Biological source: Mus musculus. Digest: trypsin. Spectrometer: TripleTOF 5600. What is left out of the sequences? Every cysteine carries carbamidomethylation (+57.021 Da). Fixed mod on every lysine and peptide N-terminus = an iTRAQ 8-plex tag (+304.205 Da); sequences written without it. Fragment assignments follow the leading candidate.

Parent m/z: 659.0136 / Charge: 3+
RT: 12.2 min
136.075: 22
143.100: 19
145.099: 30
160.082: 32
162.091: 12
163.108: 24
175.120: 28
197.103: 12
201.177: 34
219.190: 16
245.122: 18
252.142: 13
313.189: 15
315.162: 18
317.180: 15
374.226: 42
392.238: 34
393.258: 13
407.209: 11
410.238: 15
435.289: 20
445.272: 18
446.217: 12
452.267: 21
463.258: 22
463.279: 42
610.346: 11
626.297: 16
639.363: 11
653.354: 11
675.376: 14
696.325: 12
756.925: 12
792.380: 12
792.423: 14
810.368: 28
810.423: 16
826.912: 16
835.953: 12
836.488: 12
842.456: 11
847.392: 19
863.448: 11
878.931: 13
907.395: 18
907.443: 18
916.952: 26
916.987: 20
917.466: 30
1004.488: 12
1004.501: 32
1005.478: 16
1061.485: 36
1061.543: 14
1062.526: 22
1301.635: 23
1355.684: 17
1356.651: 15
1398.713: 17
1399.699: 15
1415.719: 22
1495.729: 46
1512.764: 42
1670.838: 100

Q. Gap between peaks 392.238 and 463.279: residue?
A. The two peaks differ by 71.041; this matches alanine (A), residue mass 71.037.

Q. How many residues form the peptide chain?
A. Number of residues: 17.

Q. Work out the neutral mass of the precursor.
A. Subtract 1.00728 from the m/z and multiply the result by 3: 1974.019 Da.

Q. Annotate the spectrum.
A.
mz,ion
175.120,y1 +R
626.297,y6
810.368,y8 +PS
907.443,y9 +P
1004.488,y10 +P
1061.485,y11 +G
1415.719,y14 +PTR
1512.764,y15 +P
392.238,b1 +S
463.279,b2 +A
675.376,b11++
756.925,b12++ +Y
245.122,y2-NH3
792.380,y8-H2O
1301.635,y13-NH3
1495.729,y15-NH3
445.272,b2-H2O
435.289,a2
653.354,precursor-NH3+++
452.267,internal PPTR
136.075,Imm-Y

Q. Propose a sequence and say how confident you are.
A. SAPPTRGPPPSYGGSSR [secure]

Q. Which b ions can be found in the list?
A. b1, b2, b11 and b12.

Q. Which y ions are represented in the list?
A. y1, y6, y8, y9, y10, y11, y14 and y15.

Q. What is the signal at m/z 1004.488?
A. Assignment for m/z 1004.488: y10, i.e. the last 10 residues (PPPSYGGSSR), charge 1+.

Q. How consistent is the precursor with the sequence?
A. Against the calculated m/z of 659.0148, the error is -1.8 ppm.